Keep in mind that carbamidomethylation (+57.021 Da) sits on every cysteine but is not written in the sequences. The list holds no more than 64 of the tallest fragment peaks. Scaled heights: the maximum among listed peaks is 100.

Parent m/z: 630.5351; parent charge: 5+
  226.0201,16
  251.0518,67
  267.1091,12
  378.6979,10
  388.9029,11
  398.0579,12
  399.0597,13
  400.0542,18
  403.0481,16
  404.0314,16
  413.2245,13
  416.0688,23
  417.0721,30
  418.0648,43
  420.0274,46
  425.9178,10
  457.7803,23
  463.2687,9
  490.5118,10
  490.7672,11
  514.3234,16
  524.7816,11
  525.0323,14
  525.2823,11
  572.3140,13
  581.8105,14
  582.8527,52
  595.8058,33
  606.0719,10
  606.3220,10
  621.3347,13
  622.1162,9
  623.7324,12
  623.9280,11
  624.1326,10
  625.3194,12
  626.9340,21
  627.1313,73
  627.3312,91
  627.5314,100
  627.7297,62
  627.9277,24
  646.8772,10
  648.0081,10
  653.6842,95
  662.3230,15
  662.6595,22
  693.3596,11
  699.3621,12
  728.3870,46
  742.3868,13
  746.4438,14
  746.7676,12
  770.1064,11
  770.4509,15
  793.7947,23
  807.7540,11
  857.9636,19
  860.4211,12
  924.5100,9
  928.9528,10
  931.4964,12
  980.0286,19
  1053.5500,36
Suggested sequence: VRGVAMNPVEHPFGGGNHQHIGKPSTIRR
Assignment confidence: probable
Runners-up: none close
Elemental formula: C136H218N48O37S
Error: +0.6 ppm
Share of listed intensity explained: 59%
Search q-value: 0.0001
Source protein: Large ribosomal subunit protein uL2 (RPL8, P62917)
Protein positions: 199-227
Taxon: Homo sapiens
Precursor neutral mass: 3147.639 Da
Residues the ladder does not order: V1-N7, G14-N17, G22-R29
Ions assigned: y8^2 457.7803; y9^2 514.3234; y10^2 582.8527; y10^3 388.9029; y11^2 646.8772; y16^2 857.9636; y16^3 572.3140; y17^2 931.4964; y17^3 621.3347; y18^2 980.0286; y18^3 653.6842; y20^3 742.3868; y22^3 807.7540; b7 728.3870; b8^2 413.2245; b9 924.5100; b10 1053.5500; b11^2 595.8058; b17^2 860.4211; b18^2 928.9528; b19^3 662.3230; p-H2O^5 626.9340; p-NH3^5 627.1313; int(EH) 267.1091; p-NH3^5 iso1 627.3312; p-NH3^5 iso2 627.5314; p-NH3^5 iso3 627.7297; b19^3 iso1 662.6595

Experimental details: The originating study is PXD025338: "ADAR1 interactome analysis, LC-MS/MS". Source organism: Homo sapiens. Transduced HEK-293T cells lysed in 1% NP-40; anti-FLAG or anti-MYC immunoprecipitation, urea wash and 8 M urea elution; LC-MS/MS on Q Exactive, searched as human isoforms database. Sample details: strain: HEK-293T; material: cells. Proteins were cut into peptides with trypsin. Precursors were fragmented using HCD; instrument: Q Exactive.